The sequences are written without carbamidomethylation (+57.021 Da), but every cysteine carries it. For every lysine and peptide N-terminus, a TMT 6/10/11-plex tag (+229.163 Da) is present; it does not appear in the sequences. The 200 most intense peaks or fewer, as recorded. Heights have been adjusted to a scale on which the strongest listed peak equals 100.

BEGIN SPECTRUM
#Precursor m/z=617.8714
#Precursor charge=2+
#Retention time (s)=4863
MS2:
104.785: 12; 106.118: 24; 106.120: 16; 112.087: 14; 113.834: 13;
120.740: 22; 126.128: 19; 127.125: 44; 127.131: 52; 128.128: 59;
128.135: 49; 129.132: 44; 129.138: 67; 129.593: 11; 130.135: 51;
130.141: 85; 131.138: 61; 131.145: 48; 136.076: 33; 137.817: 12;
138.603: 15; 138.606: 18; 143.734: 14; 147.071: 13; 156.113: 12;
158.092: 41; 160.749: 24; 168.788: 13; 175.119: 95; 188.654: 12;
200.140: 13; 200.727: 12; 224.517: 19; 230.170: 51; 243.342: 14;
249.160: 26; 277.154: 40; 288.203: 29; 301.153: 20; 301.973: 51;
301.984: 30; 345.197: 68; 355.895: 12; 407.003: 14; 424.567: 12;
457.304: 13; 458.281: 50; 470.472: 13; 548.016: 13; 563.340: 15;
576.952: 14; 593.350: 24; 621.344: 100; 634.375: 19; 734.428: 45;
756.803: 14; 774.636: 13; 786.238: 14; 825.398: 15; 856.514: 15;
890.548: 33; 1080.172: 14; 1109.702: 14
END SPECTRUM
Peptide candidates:
#1 DLYIVNLR [secure]
Formula: C54[13C]4H96N13[15N]O15 | Precursor error: -0.1 ppm | Cleavages seen: 6 of 7 | Protein's organism: Drosophila melanogaster
Assignments:
112.087 immonium R-NH3
126.128 tag reporter
127.125 tag reporter
127.131 tag reporter
128.128 tag reporter
128.135 tag reporter
129.132 tag reporter
129.138 tag reporter
130.135 tag reporter
130.141 tag reporter
131.138 tag reporter
131.145 tag reporter
136.076 immonium Y
158.092 y1-NH3
175.119 y1
230.170 tag ion
249.160 int. LY-CO
277.154 int. LY
288.203 y2
345.197 b1
458.281 b2
593.350 a3
621.344 b3
734.428 b4
890.548 y7

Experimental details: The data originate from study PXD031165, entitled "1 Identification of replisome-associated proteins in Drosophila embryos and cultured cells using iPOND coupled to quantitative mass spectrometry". Species: Drosophila melanogaster. Sample details: material: whole embryos; time: 3-5 h after egg laying (post-MZT); extract: iPOND streptavidin pull-down of EdU-labelled nascent chromatin; multiplexed conditions: EdU pulse and thymidine chase replicates. The protein sample was treated with trypsin for digestion. Fragmentation technique: HCD.